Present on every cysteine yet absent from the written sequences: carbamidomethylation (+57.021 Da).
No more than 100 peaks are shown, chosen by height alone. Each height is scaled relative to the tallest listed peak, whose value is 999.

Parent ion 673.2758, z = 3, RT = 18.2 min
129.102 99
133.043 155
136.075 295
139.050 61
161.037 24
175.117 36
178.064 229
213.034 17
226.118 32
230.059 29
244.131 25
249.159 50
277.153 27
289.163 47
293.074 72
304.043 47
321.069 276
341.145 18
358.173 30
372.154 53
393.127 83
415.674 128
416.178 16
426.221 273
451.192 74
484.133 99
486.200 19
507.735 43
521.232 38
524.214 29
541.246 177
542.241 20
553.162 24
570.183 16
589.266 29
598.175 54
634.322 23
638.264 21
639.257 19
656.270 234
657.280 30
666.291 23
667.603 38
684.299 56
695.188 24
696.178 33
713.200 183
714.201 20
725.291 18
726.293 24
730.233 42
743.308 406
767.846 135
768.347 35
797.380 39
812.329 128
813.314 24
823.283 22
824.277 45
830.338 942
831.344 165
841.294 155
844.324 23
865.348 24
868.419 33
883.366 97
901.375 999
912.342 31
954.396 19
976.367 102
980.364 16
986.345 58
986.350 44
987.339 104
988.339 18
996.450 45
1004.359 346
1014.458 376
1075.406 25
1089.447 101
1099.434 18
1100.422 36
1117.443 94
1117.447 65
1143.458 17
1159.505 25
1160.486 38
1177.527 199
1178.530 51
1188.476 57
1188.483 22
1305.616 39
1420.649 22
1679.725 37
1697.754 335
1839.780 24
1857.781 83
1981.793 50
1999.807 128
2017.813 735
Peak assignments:
y1 +R	175.117
y2 +N	289.163
y3 +H	426.221
y4 +D	541.246
y5 +D	656.270
y6 +S	743.308
y6++	372.154
y7 +S	830.338
y7++	415.674
y8 +A	901.375
y8++	451.192
y9 +L	1014.458
y9++	507.735
y10 +Y	1177.527
y10++	589.266
y11 +K	1305.616
y12 +D	1420.649
y13++ +N	767.846
y14 +Y	1697.754
y15 +C	1857.781
b2 +CC	321.069
b3 +Y	484.133
b4 +N	598.175
b5 +D	713.200
b6 +K	841.294
b7 +Y	1004.359
b8 +L	1117.443
b9 +A	1188.483
b10++ +S	638.264
y6-H2O	725.291
y7-H2O	812.329
y7-NH3	813.314
y8-H2O	883.366
y9-H2O	996.450
y10-H2O	1159.505
y10-NH3	1160.486
y14-H2O	1679.725
y15-H2O	1839.780
b5-H2O	695.188
b5-NH3	696.178
b6-H2O	823.283
b6-NH3	824.277
b7-H2O	986.350
b7-NH3	987.339
b8-H2O	1099.434
b8-NH3	1100.422
a1	133.043
a2	293.074
a4	570.183
a7	976.367
a8	1089.447
precursor-NH3+++	667.603
precursor	2017.813
internal DK	244.131
internal YL-CO	249.159
internal YL	277.153
internal NDK	358.173
internal YNDK	521.232
immonium Y	136.075
y7++ 13C	416.178
b5 13C	714.201
y13++ 13C	768.347
y7 13C	831.344
b7-NH3 13C	988.339
y10 13C	1178.530
Candidate: CCYNDKYLASSDDHNR
Certainty: near certain, 99%
Modifications: only the fixed ones
Molecular formula: C81H120N26O31S2
Monoisotopic mass: 2016.8054 Da
Mass error: +0.1 ppm
Bonds covered: 15 of 15
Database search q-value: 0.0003

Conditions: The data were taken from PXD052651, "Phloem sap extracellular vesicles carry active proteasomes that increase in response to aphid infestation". The sample was sourced from Cucumis melo var. momordica. The sample: material: phloem sap extracellular vesicles. Protease used: trypsin. The mass spectrometer used for acquisition was TripleTOF 5600.